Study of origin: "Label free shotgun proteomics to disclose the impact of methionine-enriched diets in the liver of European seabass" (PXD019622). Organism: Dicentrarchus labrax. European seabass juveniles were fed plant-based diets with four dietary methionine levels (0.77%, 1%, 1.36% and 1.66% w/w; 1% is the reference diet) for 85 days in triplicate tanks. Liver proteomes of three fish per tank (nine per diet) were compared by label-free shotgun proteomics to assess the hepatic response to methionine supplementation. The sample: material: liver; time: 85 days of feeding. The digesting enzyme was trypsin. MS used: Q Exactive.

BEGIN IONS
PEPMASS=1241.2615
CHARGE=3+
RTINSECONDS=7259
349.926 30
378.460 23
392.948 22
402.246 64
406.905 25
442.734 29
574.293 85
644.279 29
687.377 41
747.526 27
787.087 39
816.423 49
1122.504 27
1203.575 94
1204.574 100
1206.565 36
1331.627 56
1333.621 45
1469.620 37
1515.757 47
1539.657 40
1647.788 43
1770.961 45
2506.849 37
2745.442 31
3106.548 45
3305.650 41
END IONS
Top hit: QWHENQIADVQAQVSQNTEALQGAQMEIGDLNR
Confidence: 0.90
Formula: C155H245N49O56S
Calculated monoisotopic mass: 3720.7550 Da
Precursor mass error: +2.0 ppm
Matched intensity: 51%
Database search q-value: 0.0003
Measured neutral mass: 3720.763 Da
Fragment assignments:
m/z 402.246: y3
m/z 574.293: y5
m/z 687.377: y6
m/z 816.423: y7
m/z 1122.504: b9
m/z 1203.575: y11
m/z 1204.574: y11 M+1
m/z 1331.627: y12
m/z 1515.757: y14
m/z 1647.788: b14